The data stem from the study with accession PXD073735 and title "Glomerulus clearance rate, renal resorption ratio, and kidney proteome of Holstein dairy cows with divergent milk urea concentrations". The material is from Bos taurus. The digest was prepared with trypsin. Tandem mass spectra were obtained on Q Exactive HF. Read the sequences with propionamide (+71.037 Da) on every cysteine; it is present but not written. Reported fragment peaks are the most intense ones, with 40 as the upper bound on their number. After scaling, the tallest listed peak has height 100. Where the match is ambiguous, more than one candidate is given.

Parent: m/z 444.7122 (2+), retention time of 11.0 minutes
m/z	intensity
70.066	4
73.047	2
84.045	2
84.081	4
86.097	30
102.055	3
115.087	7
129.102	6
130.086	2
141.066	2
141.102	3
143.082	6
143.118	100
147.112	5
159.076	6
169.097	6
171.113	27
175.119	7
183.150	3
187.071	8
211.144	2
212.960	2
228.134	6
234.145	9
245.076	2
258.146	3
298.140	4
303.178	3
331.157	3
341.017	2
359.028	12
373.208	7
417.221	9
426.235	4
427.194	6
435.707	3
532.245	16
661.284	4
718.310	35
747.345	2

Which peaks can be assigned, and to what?
immonium E-H2O = 84.045, immonium L/I = 86.097, immonium E = 102.055, a2 = 143.118, internal GE-CO = 159.076, b2 = 171.113, y1 = 175.119, internal GE = 187.071, b3 = 228.134, internal ED = 245.076, y2 = 303.178, y3 = 417.221, parent-H2O²⁺ = 435.707, y4 = 532.245, y5 = 661.284, y6 = 718.310

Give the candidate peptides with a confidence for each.
* GLGEDNQR (near certain, 99%)